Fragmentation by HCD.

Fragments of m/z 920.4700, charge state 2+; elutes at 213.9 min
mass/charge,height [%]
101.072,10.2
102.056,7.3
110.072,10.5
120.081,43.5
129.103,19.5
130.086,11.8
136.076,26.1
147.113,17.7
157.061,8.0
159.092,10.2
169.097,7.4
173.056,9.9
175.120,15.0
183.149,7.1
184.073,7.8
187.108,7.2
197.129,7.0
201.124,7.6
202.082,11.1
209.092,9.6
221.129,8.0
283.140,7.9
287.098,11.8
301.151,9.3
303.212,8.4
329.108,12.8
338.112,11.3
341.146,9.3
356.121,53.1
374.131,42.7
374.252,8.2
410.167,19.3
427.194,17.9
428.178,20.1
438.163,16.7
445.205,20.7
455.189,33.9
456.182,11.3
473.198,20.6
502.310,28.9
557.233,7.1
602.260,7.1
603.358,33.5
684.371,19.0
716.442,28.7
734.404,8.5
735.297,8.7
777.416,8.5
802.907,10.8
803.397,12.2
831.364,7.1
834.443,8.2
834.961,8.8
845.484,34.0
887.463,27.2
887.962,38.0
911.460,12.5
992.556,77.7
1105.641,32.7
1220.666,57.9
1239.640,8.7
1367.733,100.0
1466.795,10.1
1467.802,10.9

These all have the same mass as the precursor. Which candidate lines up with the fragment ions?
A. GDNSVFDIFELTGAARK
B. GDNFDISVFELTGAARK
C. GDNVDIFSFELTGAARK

GDNSVFDIFELTGAARK, option A.

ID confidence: near certain
Annotation: 102.056 [E immonium] | 120.081 [F immonium] | 129.103 [y1-H2O] | 130.086 [y1-NH3] | 147.113 [y1] | 169.097 [internal SV-H2O] | 173.056 [b2] | 184.073 [internal NS-H2O] | 187.108 [internal SV] | 202.082 [internal NS] | 283.140 [internal NSV-H2O] | 287.098 [b3] | 301.151 [internal NSV] | 303.212 [y2] | 356.121 [b4-H2O] | 374.131 [b4] | 374.252 [y3] | 445.205 [a5] | 455.189 [b5-H2O] | 473.198 [b5] | 502.310 [y5] | 602.260 [b6-H2O] | 603.358 [y6] | 684.371 [y12++] | 716.442 [y7] | 735.297 [b7] | 777.416 [y14++] | 834.443 [y15++] | 845.484 [y8] | 911.460 [prec-H2O++] | 992.556 [y9] | 1105.641 [y10] | 1220.666 [y11] | 1367.733 [y12] | 1466.795 [y13] | 1467.802 [y13 isotope]